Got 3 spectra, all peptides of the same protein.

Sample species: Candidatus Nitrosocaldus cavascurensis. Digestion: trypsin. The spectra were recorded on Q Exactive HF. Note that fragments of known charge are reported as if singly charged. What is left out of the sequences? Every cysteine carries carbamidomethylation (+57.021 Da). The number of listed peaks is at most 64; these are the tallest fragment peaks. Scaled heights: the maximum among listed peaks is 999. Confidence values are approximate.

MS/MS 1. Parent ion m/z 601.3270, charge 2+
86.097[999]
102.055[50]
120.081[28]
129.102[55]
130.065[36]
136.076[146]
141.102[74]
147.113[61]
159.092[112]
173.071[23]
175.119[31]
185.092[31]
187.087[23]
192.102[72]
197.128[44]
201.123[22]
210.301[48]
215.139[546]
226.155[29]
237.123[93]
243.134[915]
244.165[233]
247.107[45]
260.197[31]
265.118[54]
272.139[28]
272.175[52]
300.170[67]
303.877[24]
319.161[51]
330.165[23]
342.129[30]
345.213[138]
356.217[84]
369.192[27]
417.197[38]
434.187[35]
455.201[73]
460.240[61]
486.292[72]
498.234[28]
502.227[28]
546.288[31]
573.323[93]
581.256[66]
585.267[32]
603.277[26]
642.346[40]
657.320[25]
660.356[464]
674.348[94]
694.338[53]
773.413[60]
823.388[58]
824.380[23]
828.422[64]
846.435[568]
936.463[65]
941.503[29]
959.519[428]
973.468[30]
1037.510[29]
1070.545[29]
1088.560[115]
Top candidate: IEIWSIDTPK
Estimated confidence: 0.99
Could also be: none in contention
Ion assignments: {"L/I immonium": 86.097, "E immonium": 102.055, "y1-18": 129.102, "y1": 147.113, "W immonium": 159.092, "int SI": 201.123, "a2": 215.139, "y2-18": 226.155, "b2": 243.134, "y2": 244.165, "int IW-28": 272.175, "int IW": 300.170, "int IDT": 330.165, "y3": 345.213, "b3": 356.217, "int SIDT": 417.197, "y4": 460.240, "int WSID": 502.227, "y5": 573.323, "y6-18": 642.346, "y6": 660.356, "y7-18": 828.422, "y7": 846.435, "y8-18": 941.503, "y8": 959.519, "y9-18": 1070.545, "y9": 1088.560}

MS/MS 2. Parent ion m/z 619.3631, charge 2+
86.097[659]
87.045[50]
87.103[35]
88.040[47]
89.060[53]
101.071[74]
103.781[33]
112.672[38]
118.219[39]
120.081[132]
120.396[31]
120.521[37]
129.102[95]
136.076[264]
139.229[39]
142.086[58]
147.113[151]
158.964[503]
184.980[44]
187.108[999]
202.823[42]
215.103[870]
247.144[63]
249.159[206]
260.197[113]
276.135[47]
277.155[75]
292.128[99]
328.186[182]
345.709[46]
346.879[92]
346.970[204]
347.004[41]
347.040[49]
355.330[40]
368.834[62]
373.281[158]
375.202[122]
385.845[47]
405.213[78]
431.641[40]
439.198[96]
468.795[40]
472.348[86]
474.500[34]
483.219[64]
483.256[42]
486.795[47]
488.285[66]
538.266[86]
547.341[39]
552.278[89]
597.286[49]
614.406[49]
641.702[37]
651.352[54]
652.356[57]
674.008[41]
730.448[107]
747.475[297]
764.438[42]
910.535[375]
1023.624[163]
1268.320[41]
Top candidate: DVLYQFVIIK
Estimated confidence: 0.99
Could also be: none in contention
Ion assignments: {"L/I immonium": 86.097, "a1": 88.040, "Q immonium": 101.071, "F immonium": 120.081, "y1-18": 129.102, "Y immonium": 136.076, "y1": 147.113, "a2": 187.108, "b2": 215.103, "int FV": 247.144, "int LY-28": 249.159, "y2": 260.197, "int QF": 276.135, "int LY": 277.155, "int YQ": 292.128, "b3": 328.186, "y3": 373.281, "int QFV": 375.202, "int LYQ": 405.213, "int YQF": 439.198, "y4": 472.348, "int QFVI": 488.285, "int YQFV": 538.266, "int LYQF": 552.278, "y6-17": 730.448, "y6": 747.475, "y7": 910.535, "y8": 1023.624}

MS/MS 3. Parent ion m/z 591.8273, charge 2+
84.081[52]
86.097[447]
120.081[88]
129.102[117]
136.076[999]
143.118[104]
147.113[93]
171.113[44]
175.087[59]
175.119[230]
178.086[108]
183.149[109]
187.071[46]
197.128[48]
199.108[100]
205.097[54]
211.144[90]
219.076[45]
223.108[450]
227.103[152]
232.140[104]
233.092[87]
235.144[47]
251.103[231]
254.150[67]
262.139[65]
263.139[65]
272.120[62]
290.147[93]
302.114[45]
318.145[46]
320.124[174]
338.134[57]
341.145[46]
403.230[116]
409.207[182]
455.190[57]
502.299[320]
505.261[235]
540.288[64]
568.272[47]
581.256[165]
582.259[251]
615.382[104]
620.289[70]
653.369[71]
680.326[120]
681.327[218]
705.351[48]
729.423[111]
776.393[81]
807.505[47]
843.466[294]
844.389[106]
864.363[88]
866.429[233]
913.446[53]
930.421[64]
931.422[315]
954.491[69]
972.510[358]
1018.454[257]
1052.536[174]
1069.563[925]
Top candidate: LPENNIVIDR
Estimated confidence: 0.99
Could also be: none in contention
Ion assignments: {"L/I immonium": 86.097, "y1": 175.119, "a2": 183.149, "b2": 211.144, "y2": 290.147, "int PEN": 341.145, "y3": 403.230, "int PENN": 455.190, "y4": 502.299, "b5": 568.272, "y5": 615.382, "y6": 729.423, "y7": 843.466, "y8-18": 954.491, "y8": 972.510, "y9-17": 1052.536, "y9": 1069.563}

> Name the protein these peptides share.
Peptidase (NCAV_1581, A0A2K5ASW6).

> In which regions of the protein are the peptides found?
IEIWSIDTPK (161-170), LPENNIVIDR (263-272), DVLYQFVIIK (368-377).

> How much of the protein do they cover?
30 of 460 residues, which is 7%.